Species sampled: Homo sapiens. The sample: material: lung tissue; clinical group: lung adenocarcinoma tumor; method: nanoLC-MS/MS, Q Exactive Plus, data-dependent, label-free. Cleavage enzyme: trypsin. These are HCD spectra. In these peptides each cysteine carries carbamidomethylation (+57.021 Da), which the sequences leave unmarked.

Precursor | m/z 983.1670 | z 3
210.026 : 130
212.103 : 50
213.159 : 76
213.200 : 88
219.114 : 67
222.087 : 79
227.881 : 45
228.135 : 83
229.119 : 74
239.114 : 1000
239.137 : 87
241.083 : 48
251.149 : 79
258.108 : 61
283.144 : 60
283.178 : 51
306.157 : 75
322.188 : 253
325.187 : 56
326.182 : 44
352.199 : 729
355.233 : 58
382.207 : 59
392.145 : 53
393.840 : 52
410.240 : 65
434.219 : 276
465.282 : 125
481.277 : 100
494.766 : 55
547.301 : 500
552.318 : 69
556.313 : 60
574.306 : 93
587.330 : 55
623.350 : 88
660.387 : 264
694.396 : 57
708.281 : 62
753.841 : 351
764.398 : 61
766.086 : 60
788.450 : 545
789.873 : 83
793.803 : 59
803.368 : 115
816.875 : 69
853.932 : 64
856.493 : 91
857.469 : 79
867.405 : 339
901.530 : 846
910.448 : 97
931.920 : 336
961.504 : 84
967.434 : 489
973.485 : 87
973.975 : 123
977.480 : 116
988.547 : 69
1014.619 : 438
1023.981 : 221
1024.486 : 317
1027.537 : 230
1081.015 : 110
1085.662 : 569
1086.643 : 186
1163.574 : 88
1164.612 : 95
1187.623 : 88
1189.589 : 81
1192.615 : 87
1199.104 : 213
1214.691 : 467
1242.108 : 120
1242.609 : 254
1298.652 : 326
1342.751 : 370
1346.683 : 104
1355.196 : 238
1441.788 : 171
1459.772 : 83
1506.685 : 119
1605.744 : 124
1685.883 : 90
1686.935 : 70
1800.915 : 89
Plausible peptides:
#1 THLLSAAQGHMDEDVQEALLQIIQMR - 99%
Mods: none
Matched intensity: 73%
From protein: Uveal autoantigen with coiled-coil domains and ankyrin repeats (UACA, Q9BZF9)
Protein positions: 1386-1411
Measured neutral mass: 2946.479 Da
Peak assignments:
  228.14 VQ internal
  239.11 b2
  251.15 HL internal
  258.11 QE internal
  306.16 y2
  322.19 y5-17(2+)
  352.20 b3
  355.23 LLQ internal
  434.22 y3
  465.28 b4
  547.30 y4
  552.32 b5
  623.35 b6
  660.39 y5
  694.40 b7
  753.84 b14(2+)
  788.45 y6
  803.37 b15(2+)
  867.41 b16(2+)
  901.53 y7
  931.92 b17(2+)
  967.43 b18(2+)
  977.48 precursor-17(3+)
  1014.62 y8
  1023.98 b19(2+)
  1024.49 b19(2+) isotope
  1085.66 y9
  1189.59 y21-18(2+)
  1214.69 y10
  1242.11 y22(2+)
  1242.61 y22(2+) isotope
  1298.65 y23(2+)
  1342.75 y11
  1346.68 y24-17(2+)
  1355.20 y24(2+)
  1506.69 b14
  1605.74 b15
  1685.88 y14
  1800.92 y15